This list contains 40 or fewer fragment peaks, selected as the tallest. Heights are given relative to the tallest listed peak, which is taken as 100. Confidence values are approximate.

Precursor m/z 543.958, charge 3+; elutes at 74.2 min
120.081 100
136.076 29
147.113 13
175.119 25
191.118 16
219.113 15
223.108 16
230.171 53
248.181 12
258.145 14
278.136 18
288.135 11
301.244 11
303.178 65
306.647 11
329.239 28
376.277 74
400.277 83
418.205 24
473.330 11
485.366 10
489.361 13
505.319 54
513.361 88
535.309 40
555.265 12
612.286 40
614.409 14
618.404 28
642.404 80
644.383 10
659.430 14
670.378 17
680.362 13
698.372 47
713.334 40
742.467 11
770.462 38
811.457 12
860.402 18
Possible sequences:
- [+229.1629]-VALEQFTGHDGAR, probability 99%
Monoisotopic mass: 1628.8474 Da; Protein: Tectonin beta-propeller repeat-containing protein 1 (Tecpr1, Q80VP0); Residues: 636-648; Observed mass: 1628.852 Da
Ion assignments: F immonium at 120.081, y1 at 175.119, cleaved tag at 230.171, y5^2 at 278.136, a1 at 301.244, y3 at 303.178, y6^2 at 306.647, b1 at 329.239, b2 at 400.277, y4 at 418.205, a3 at 485.366, b3 at 513.361, y5 at 555.265, y6 at 612.286, a4 at 614.409, b4 at 642.404, y7 at 713.334, a5 at 742.467, b5 at 770.462, y8 at 860.402

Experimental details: The sample was taken from Mus musculus. Peptides were generated by digestion with trypsin. The instrument in this experiment was Orbitrap Fusion Lumos.